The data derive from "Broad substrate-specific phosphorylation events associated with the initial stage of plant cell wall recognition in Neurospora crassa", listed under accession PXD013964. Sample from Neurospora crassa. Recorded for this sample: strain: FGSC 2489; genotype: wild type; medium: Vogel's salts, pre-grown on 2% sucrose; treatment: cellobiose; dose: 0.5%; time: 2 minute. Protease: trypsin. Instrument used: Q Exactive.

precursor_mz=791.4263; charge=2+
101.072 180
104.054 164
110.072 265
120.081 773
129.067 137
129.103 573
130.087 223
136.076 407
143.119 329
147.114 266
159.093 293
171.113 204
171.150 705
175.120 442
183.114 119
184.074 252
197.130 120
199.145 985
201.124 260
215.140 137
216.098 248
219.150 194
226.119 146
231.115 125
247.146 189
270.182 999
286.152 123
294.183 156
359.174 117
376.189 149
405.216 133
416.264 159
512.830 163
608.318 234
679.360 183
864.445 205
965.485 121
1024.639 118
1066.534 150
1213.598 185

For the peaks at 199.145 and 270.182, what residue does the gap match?
Spacing 71.037 -> alanine (A), residue mass 71.037.

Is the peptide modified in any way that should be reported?
None.

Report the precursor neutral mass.
Taking the proton mass 1.00728 off the m/z and then multiplying by 2 gives 1580.838 Da.

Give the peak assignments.
Imm-Q at 101.072; Imm-F at 120.081; y1-H2O at 129.103; y1-NH3 at 130.087; internal VA-CO at 143.119; y1 at 147.114; Imm-W at 159.093; internal VA at 171.113; a2 at 171.150; b2 at 199.145; internal VF-CO at 219.150; internal VF at 247.146; b3 at 270.182; y2 at 294.183; y3-NH3 at 405.216; y4 at 608.318; y5 at 679.360; y7 at 864.445; y8 at 965.485; y9 at 1066.534; y10 at 1213.598

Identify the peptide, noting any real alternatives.
VVAVFTTGQAWQFK (99%)